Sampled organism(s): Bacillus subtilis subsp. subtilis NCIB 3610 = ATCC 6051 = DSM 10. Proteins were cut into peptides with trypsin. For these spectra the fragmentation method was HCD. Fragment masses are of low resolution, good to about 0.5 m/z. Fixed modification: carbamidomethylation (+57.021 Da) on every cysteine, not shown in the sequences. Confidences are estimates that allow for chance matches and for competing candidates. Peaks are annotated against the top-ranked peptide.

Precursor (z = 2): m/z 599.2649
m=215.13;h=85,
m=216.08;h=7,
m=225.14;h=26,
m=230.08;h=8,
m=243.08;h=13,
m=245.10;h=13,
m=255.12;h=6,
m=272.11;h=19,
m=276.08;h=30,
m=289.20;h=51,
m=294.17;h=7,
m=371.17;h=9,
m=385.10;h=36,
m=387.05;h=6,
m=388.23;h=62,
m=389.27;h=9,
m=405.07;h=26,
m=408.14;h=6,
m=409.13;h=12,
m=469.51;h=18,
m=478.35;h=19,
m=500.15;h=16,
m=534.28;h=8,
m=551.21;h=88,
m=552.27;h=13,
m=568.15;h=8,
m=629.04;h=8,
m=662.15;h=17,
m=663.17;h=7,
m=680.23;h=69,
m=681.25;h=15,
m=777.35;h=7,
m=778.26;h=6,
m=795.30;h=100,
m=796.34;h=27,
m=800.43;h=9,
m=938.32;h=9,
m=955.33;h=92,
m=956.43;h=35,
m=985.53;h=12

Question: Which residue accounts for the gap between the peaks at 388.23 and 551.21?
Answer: With a residue mass of 163.06, tyrosine (Y) matches the gap of 162.98.

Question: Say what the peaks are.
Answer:
215.13 a2
225.14 b2-H2O
243.08 b2
272.11 y2-NH3
276.08 y4 2+
289.20 y2
371.17 y3-NH3
385.10 b3-H2O
388.23 y3
389.27 y3 M+1
478.35 y7 2+
500.15 b4-H2O
551.21 y4
552.27 y4 M+1
629.04 b5-H2O
680.23 y5
681.25 y5 M+1
777.35 y6-H2O
795.30 y6
796.34 y6 M+1
938.32 y7-NH3
955.33 y7
956.43 y7 M+1

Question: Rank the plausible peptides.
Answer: ELCDEYVNR [almost certain, 99%]

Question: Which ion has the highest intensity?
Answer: The identity of the m/z 795.30 peak is y6: the last 6 residues (DEYVNR), charge 1+.

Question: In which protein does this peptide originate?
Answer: Phosphoglucosamine mutase (glmM, O34824), residues 428 to 436.

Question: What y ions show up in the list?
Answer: y2, y3, y4, y5, y6 and y7.